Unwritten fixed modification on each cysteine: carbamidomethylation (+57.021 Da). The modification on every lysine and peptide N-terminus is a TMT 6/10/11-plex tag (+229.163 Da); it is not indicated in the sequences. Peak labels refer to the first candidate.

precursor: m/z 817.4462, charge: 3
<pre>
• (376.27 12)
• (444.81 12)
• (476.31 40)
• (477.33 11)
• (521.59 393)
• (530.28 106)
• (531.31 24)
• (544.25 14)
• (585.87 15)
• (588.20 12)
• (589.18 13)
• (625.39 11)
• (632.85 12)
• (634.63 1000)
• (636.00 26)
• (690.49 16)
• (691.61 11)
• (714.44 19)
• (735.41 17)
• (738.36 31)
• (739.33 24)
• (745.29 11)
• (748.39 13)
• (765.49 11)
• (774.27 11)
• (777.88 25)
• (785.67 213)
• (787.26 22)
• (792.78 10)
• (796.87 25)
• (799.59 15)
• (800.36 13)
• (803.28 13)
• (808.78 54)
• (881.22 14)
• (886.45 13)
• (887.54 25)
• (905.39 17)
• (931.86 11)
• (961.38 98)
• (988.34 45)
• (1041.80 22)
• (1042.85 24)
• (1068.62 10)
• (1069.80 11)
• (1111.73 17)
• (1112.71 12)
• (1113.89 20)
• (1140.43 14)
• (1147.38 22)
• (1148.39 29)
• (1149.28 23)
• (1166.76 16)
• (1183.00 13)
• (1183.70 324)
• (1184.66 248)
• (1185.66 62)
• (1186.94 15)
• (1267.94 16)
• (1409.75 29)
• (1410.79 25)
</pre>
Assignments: 530.28 y3 | 1041.80 y6 | 521.59 y6++ | 634.63 y8++ | 988.34 y14++ | 476.31 b2 | 1183.70 b8 | 1409.75 b10 | 961.38 b13++ | 477.33 b2 iso1 | 531.31 y3 iso1 | 1184.66 b8 iso1 | 1410.79 b10 iso1
Match: MDLTTNYDPEPGKPGK (prob. 99%)
Theoretical neutral mass: 2449.3131 Da | Precursor mass error: +1.5 ppm | Intensity explained: 69% | Protein match: Narbonolide/10-deoxymethynolide synthase PikA1 (PAPYR_8948, A0ABQ8U9J5) | Position in protein: 9320-9335 | Measured neutral mass: 2449.317 Da | Order not shown by the fragments: M1-D2, L3-D8, P9-E10, P11-K13, P14-K16

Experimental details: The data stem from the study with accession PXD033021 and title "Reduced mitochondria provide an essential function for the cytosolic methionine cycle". Derived from Paratrimastix pyriformis. Conditions of this sample: material: cells; tmt channels: differential centrifugation subcellular fractions (LOPIT). Proteins were proteolysed with trypsin. Recorded with CID fragmentation (instrument: Orbitrap Fusion). The fragment scans are low resolution (about ±0.5 m/z).